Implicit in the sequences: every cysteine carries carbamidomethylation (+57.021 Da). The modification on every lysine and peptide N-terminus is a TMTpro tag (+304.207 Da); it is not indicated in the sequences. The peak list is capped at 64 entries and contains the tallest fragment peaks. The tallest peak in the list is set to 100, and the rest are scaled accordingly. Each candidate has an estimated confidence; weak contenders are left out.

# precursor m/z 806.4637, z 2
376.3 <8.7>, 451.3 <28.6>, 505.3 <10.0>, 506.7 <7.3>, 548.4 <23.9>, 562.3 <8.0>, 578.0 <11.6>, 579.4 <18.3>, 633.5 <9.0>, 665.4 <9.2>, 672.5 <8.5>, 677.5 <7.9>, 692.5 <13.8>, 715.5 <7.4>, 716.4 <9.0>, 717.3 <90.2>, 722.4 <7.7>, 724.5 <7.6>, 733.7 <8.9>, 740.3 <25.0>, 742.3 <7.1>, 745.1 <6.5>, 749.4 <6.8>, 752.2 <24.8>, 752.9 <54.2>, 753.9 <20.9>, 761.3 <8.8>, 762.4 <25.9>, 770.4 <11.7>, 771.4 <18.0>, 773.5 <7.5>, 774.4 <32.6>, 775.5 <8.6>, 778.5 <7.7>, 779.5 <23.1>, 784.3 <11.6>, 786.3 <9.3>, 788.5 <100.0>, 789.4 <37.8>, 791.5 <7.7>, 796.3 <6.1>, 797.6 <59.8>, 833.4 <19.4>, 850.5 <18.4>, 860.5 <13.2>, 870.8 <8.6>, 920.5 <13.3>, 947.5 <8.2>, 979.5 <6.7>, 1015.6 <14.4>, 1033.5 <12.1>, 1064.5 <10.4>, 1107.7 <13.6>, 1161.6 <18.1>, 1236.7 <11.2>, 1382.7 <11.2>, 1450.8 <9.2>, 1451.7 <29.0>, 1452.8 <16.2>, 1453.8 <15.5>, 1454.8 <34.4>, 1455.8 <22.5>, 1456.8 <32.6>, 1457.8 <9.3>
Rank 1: AEQEASLQK
Est. probability: 99%
Also possible: none
Chemical formula: C57[13C]14H120N14[15N]4O23
Calculated monoisotopic mass: 1610.9125 Da
Mass error: +0.2 ppm
Explained intensity: 29%
Cleavages seen: 8 of 8
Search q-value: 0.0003
Protein's organism: Homo sapiens
Precursor neutral mass: 1610.913 Da
Order not fixed by the main ion series: none
Marked peaks:
ion	m/z
b1	376.3
y1	451.3
b2	505.3
y2-NH3	562.3
y2	579.4
b3	633.5
y3	692.5
b4	762.4
y4	779.5
precursor-H2O^2	797.6
b5	833.4
y5	850.5
b6	920.5
y6	979.5
b7-H2O	1015.6
b7	1033.5
y7	1107.7
b8	1161.6
y8	1236.7

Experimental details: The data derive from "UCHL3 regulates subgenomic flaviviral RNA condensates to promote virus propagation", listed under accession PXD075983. The specimen is from Homo sapiens. Protease for the digest: trypsin. The peptide ions were fragmented by CID; the mass spectrometer was Q Exactive HF. Fragment tolerance: 0.5 m/z.